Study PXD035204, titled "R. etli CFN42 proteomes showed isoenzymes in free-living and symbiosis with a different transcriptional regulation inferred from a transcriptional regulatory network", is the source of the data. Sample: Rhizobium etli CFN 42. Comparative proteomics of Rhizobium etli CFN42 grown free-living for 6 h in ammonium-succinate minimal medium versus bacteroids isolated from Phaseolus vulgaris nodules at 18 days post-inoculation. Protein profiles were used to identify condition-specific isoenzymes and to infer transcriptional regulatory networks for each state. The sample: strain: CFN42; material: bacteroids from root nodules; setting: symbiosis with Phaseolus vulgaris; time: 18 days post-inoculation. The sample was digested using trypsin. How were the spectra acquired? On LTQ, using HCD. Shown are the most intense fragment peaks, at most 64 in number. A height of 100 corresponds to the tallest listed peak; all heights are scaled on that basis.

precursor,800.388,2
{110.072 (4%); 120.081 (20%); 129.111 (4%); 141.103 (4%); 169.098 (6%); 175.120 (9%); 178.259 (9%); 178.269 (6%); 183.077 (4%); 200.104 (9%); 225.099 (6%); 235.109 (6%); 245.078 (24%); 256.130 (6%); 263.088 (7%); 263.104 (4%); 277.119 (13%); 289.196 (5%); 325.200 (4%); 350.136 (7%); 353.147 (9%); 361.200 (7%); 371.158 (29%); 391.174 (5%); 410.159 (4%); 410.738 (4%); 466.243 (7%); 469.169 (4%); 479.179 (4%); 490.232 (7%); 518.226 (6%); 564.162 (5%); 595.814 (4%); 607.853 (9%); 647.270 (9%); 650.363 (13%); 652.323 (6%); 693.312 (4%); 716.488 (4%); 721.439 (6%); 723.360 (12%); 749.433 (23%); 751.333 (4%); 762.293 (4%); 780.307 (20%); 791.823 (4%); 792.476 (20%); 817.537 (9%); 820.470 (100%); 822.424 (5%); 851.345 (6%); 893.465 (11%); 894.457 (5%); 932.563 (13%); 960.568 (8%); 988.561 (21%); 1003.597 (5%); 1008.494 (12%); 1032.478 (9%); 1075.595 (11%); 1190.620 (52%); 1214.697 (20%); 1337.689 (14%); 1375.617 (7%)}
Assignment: APRPVEVAPASDFED
Match probability: 0.99
Mods: none
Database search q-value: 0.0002
Species: Rhizobium etli
Measured neutral mass: 1598.761 Da
Fragment assignments:
{110.072 (4%) <unassigned>; 120.081 (20%) <imm. F>; 129.111 (4%) <unassigned>; 141.103 (4%) <a2>; 169.098 (6%) <b2>; 175.120 (9%) <unassigned>; 178.259 (9%) <unassigned>; 178.269 (6%) <unassigned>; 183.077 (4%) <unassigned>; 200.104 (9%) <unassigned>; 225.099 (6%) <unassigned>; 235.109 (6%) <int DF-28>; 245.078 (24%) <y2-18>; 256.130 (6%) <int PAS>; 263.088 (7%) <y2>; 263.104 (4%) <int DF>; 277.119 (13%) <int FE>; 289.196 (5%) <unassigned>; 325.200 (4%) <b3>; 350.136 (7%) <int SDF>; 353.147 (9%) <unassigned>; 361.200 (7%) <unassigned>; 371.158 (29%) <int PASD>; 391.174 (5%) <unassigned>; 410.159 (4%) <y3>; 410.738 (4%) <b8(2+)>; 466.243 (7%) <unassigned>; 469.169 (4%) <unassigned>; 479.179 (4%) <int SDFE>; 490.232 (7%) <unassigned>; 518.226 (6%) <int PASDF>; 564.162 (5%) <unassigned>; 595.814 (4%) <b12(2+)>; 607.853 (9%) <unassigned>; 647.270 (9%) <int PASDFE>; 650.363 (13%) <b6>; 652.323 (6%) <unassigned>; 693.312 (4%) <unassigned>; 716.488 (4%) <unassigned>; 721.439 (6%) <a7>; 723.360 (12%) <unassigned>; 749.433 (23%) <b7>; 751.333 (4%) <unassigned>; 762.293 (4%) <y7-18>; 780.307 (20%) <y7>; 791.823 (4%) <unassigned>; 792.476 (20%) <a8>; 817.537 (9%) <unassigned>; 820.470 (100%) <b8>; 822.424 (5%) <unassigned>; 851.345 (6%) <y8>; 893.465 (11%) <unassigned>; 894.457 (5%) <unassigned>; 932.563 (13%) <unassigned>; 960.568 (8%) <a10>; 988.561 (21%) <b10>; 1003.597 (5%) <unassigned>; 1008.494 (12%) <unassigned>; 1032.478 (9%) <unassigned>; 1075.595 (11%) <b11>; 1190.620 (52%) <b12>; 1214.697 (20%) <unassigned>; 1337.689 (14%) <b13>; 1375.617 (7%) <unassigned>}